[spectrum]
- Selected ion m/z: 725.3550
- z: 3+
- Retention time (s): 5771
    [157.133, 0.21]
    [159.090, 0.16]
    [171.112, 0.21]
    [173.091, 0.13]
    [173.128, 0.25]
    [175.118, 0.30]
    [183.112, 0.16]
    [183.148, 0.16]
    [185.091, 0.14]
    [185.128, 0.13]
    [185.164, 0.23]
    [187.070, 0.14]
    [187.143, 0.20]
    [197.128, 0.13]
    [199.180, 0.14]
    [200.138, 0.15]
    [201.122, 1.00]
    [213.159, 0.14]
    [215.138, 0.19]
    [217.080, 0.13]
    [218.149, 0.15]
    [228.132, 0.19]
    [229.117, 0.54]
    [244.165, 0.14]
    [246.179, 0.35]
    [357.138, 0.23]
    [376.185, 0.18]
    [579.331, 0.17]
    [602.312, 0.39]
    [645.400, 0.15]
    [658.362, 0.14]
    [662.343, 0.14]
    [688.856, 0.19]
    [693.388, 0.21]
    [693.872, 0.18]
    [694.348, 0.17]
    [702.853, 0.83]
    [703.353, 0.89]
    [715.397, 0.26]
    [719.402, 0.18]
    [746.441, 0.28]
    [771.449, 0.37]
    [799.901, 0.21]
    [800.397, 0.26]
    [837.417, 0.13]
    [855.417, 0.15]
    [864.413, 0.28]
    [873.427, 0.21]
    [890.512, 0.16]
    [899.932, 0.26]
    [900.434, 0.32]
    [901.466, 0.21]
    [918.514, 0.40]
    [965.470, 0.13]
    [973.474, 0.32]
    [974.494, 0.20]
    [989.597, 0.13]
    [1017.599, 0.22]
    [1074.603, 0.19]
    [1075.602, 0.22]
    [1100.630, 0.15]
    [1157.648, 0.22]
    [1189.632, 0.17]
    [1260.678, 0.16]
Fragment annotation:
246.179,y2 +VK
602.312,y6
715.397,y7 +L
901.466,y9 +AD
799.901,y15^2
864.413,y16^2 +E
899.932,y17^2 +A
973.474,y18^2 +F
229.117,b2 +DL
376.185,b3 +F
855.417,y16-H2O^2
201.122,a2
357.138,internal PSGD
800.397,y15^2 isotope
900.434,y17^2 isotope
Putative IDs:
  DLFAEFEGRHAADLPSGDVK (highly likely)
PTMs: none
Precursor error: -0.4 ppm
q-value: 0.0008
Residues the ladder does not order: D1-L2, F6-A11, A12-D13, P15-D18, V19-K20

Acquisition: Proteolysis: trypsin. How were the spectra acquired? On Q Exactive Plus, using HCD.